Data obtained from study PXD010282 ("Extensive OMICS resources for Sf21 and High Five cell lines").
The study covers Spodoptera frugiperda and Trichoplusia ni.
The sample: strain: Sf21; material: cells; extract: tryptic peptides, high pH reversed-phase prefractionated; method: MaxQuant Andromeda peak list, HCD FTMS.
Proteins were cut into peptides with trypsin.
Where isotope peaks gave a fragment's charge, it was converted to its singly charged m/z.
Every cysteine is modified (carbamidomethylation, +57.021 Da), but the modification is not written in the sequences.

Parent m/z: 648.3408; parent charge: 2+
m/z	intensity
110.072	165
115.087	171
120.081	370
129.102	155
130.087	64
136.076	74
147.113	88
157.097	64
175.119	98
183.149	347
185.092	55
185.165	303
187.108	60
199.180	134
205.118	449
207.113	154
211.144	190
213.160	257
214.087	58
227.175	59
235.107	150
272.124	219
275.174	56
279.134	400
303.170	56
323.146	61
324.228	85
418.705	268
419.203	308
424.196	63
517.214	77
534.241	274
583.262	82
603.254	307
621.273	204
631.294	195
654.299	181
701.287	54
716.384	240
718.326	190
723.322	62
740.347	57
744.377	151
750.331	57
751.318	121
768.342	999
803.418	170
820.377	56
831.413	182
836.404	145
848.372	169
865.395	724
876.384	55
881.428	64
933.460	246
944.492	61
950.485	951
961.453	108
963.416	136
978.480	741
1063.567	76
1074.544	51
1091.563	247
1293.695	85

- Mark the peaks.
  205.12 -> y_2 +VS; 235.11 -> b_2 +FS; 583.26 -> b_5 +PNH; 654.30 -> b_6 +A; 768.34 -> b_7 +N; 865.40 -> b_8 +P; 978.48 -> b_9 +I; 1091.56 -> b_10 +I; 187.11 -> y_2-H2O; 750.33 -> b_7-H2O; 751.32 -> b_7-NH3; 848.37 -> b_8-NH3; 424.20 -> b_8-H2O^2; 961.45 -> b_9-NH3; 1074.54 -> b_10-NH3; 207.11 -> a_2; 740.35 -> a_7; 950.49 -> a_9; 1063.57 -> a_10; 323.15 -> int(NHA); 324.23 -> int(PII); 534.24 -> int(PNHAN); 631.29 -> int(PNHANP); 110.07 -> H immonium; 120.08 -> F immonium

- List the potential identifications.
  #1 FSPNHANPIIVS 0.99